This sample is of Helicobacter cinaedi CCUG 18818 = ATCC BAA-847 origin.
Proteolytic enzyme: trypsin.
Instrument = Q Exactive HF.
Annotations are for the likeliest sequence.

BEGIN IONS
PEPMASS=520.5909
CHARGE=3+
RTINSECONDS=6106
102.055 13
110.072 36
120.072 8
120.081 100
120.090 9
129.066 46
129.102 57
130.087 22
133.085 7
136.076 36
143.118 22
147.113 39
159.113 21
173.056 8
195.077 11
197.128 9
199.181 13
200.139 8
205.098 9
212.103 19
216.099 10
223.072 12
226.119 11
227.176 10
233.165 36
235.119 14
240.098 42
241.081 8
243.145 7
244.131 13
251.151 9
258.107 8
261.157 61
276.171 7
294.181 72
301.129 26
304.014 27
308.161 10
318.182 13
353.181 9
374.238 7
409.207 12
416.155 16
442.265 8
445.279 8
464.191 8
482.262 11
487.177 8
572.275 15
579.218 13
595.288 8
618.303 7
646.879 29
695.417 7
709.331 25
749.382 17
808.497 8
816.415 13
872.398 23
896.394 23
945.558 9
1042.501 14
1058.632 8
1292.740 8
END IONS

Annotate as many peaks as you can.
{"147.113": "y1 +K", "294.181": "y2 +F", "409.207": "y3 +D", "572.275": "y4 +Y", "709.331": "y5 +H", "872.398": "y6 +Y", "1042.501": "y8 +GL", "595.288": "y9(2+) +F", "258.107": "b2 +EQ", "129.102": "y1-H2O", "130.087": "y1-NH3", "276.171": "y2-H2O", "240.098": "b2-H2O", "241.081": "b2-NH3", "353.181": "b3-H2O", "102.055": "a1", "205.098": "FG internal", "301.129": "YH internal", "318.182": "LFG internal", "416.155": "HYD internal", "464.191": "YHY internal", "579.218": "YHYD internal", "110.072": "H immonium", "120.081": "F immonium", "136.076": "Y immonium"}

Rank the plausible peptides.
EQLFGLYHYDFK
Estimated confidence: very strong
Also possible: none

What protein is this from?
Alpha-2-macroglobulin family N-terminal region (HCBAA847_0460, A0AAI8QG88), residues 653 to 664; number of other genes with the same peptide: 1.

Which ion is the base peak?
m/z 120.081 is identified as F immonium, representing the immonium ion of phenylalanine.

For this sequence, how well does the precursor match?
The computed m/z is 520.5892; the error is therefore +3.4 ppm.

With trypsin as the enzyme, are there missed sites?
No, none.